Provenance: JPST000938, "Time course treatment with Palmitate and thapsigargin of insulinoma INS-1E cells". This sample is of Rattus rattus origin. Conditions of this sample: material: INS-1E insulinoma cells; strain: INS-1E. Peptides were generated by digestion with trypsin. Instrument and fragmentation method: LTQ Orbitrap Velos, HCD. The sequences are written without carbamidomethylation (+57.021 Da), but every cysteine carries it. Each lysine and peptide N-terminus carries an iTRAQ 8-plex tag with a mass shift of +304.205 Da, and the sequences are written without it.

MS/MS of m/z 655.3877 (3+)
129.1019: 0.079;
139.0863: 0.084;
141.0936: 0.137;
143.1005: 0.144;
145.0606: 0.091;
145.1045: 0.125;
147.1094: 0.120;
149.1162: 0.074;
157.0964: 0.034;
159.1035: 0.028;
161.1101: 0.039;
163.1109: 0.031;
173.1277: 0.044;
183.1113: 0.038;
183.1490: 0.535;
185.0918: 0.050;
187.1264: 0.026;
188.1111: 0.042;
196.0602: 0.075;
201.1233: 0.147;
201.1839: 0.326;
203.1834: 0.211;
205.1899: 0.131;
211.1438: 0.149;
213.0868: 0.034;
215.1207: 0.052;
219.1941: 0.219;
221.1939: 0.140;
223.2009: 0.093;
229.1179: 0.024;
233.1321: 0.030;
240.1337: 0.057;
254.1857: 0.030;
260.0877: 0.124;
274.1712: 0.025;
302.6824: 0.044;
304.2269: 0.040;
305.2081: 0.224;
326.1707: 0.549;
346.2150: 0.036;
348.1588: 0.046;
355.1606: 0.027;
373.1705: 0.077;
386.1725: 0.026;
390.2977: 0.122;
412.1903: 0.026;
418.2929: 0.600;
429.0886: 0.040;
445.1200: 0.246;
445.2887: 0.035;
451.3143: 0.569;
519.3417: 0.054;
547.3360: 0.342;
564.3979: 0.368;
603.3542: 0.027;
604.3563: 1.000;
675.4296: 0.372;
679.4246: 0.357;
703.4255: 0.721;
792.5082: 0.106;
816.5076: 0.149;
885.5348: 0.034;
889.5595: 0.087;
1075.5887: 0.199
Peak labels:
  451.3143 y1
  564.3979 y2
  679.4246 y3
  792.5082 y4
  889.5595 y5
  418.2929 b1
  547.3360 b2
  604.3563 b3
  703.4255 b4
  816.5076 b5
  1075.5887 b8
  885.5348 b6-H2O
  390.2977 a1
  519.3417 a2
  675.4296 a4
  129.1019 internal GV-CO
  145.0606 internal SG
  157.0964 internal GV
  173.1277 internal LS-CO
  183.1113 internal LS-H2O
  183.1490 internal PL-CO
  185.0918 internal DP-CO
  201.1233 internal LS
  211.1438 internal PL
  213.0868 internal DP
  229.1179 internal LD
  260.0877 internal SGD
  326.1707 internal DPL
  373.1705 internal LSGD
  305.2081 cleaved tag
Interpretation: IEGVLSGDPLDLK
Reliability: firm
Modified residues: only the fixed ones | Precursor error: -2.0 ppm | Bonds covered: 10 of 12 | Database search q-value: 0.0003